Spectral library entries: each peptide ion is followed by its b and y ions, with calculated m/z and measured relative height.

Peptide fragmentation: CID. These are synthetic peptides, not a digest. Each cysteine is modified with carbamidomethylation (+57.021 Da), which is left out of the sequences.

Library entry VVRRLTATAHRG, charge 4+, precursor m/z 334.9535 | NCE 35
123.738 6 y3^3
171.120 69 b4^3
185.103 359 y3^2
199.144 36 b2
208.815 30 b5^3
220.622 168 y4^2
232.140 223 y2
238.461 19 y7^3
256.177 210 b4^2
271.146 186 y5^2
276.156 42 y8^3
299.859 97 b8^3
312.719 30 b5^2
323.538 40 b9^3
355.245 94 b3
357.188 67 y7^2
363.243 210 b6^2
369.199 999 y3
369.224 999 b10^3
380.223 148 y10^3
398.761 560 b7^2
413.246 95 y11^3
413.730 99 y8^2
421.258 94 b11^3
440.236 658 y4
449.285 871 b8^2
484.804 341 b9^2
541.284 14 y5
553.333 37 b10^2
612.321 14 y6

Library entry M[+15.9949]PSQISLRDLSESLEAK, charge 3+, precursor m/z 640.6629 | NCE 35
218.150 112 y2
245.095 120 b2
274.158 13 y5^2
332.127 21 b3
347.193 38 y3
382.195 43 y7^2
438.737 28 y8^2
460.186 74 b4
460.277 74 y4
465.247 39 b8^2
496.251 27 y9^2
522.761 86 b9^2
547.309 181 y5
573.270 113 b5
574.301 209 y10^2
579.303 152 b10^2
622.819 401 b11^2
674.359 762 y12^2
676.351 114 y6
687.340 60 b12^2
730.856 430 b13^2
730.901 430 y13^2
763.383 298 y7
773.386 78 b7
787.398 121 b14^2
794.931 667 y14^2
838.447 999 y15^2
851.919 182 b15^2
876.467 65 y8
886.973 562 y16^2
887.438 562 b16^2
929.487 8 b8
991.494 27 y9
1044.514 18 b9
1157.598 22 b10
1244.630 13 b11
1347.711 2 y12
1373.673 12 b12
1460.796 5 y13

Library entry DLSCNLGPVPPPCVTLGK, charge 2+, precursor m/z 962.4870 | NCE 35
316.150 3 b3
317.218 11 y3
418.266 82 y4
476.181 36 b4
484.765 54 y9^2
517.334 214 y5
534.299 23 y10^2
590.224 58 b5
611.337 21 y12^2
667.879 15 y13^2
677.365 56 y6
703.308 316 b6
724.900 78 y14^2
760.329 264 b7
774.418 236 y7
848.431 251 y16^2
857.382 111 b8
871.471 321 y8
904.974 84 y17^2
956.451 4 b9
968.523 700 y9
1053.503 91 b10
1067.592 84 y10
1150.556 19 b11
1164.645 617 y11
1221.666 999 y12
1247.609 7 b12
1334.750 108 y13
1407.640 409 b13
1448.793 77 y14
1506.708 62 b14
1607.756 11 b15
1608.824 13 y15
1695.856 2 y16
1720.840 79 b16
1777.861 39 b17

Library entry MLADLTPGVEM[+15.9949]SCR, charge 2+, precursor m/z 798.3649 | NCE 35
245.132 4 b2
316.169 6 b3
335.150 5 y2
422.182 14 y3
427.678 1 y7^2
431.196 40 b4
476.205 21 y8^2
526.729 23 y9^2
544.280 76 b5
569.217 35 y4
583.271 6 y10^2
640.784 8 y11^2
645.328 295 b6
676.303 38 y12^2
698.260 86 y5
742.380 9 b7
854.349 25 y7
898.470 51 b9
951.402 999 y8
1027.513 15 b10
1052.450 261 y9
1165.534 56 y10
1174.548 7 b11
1261.580 5 b12
1280.561 21 y11
1351.598 15 y12
1421.611 7 b13

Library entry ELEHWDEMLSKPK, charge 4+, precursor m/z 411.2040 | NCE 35
147.113 7 y1
191.464 1 y5^3
230.150 5 y4^2
235.144 2 y6^3
243.134 3 b2
244.166 7 y2
255.121 4 b4^2
278.158 13 y7^3
286.692 16 y5^2
316.500 7 y8^3
348.161 6 b5^2
352.212 32 y6^2
372.177 10 b3
372.261 10 y3
378.527 25 y9^3
405.674 64 b6^2
416.733 83 y7^2
424.213 999 y10^3
459.293 23 y4
467.227 701 y11^3
474.247 65 y8^2
499.234 17 b12^3
504.922 12 y12^3
509.235 2 b4
535.716 28 b8^2
567.287 26 y9^2
572.377 15 y5
635.774 1 b10^2
635.816 1 y10^2
695.315 1 b5
700.337 5 y11^2
703.417 13 y6
748.348 1 b12^2
810.342 2 b6
832.460 2 y7
939.384 1 b7
947.487 1 y8
1070.425 1 b8

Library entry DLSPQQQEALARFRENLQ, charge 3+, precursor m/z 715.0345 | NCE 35
229.118 28 b2
260.160 1 y2
316.150 55 b3
374.203 1 y3
413.203 2 b4
503.246 1 y4
517.281 9 y8^2
541.262 3 b5
573.823 9 y9^2
609.341 19 y10^2
659.347 2 y5
669.320 6 b6
669.344 6 b12^2
673.862 20 y11^2
737.892 31 y12^2
797.379 2 b7
801.921 77 y13^2
806.416 3 y6
865.950 38 y14^2
885.450 9 b15^2
914.477 999 y15^2
926.421 3 b8
942.472 8 b16^2
957.993 558 y16^2
962.517 2 y7
997.458 1 b9
999.014 41 b17^2
1033.554 1 y8
1110.543 1 b10
1146.638 1 y9
1181.580 1 b11
1217.675 1 y10

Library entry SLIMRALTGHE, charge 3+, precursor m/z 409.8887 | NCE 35
143.063 1 y2^2
148.060 2 y1
201.123 78 b2
222.098 2 y4^2
285.119 2 y2
301.178 3 b5^2
314.158 16 y6^2
314.207 16 b3
336.697 5 b6^2
342.141 4 y3
392.209 25 y7^2
393.239 13 b7^2
443.188 19 y4
443.763 10 b8^2
445.248 3 b4
457.729 109 y8^2
472.273 1 b9^2
514.271 999 y9^2
540.803 5 b10^2
556.273 4 y5
570.813 7 y10^2
601.349 3 b5
627.310 2 y6
672.386 4 b6
783.411 1 y7
785.470 1 b7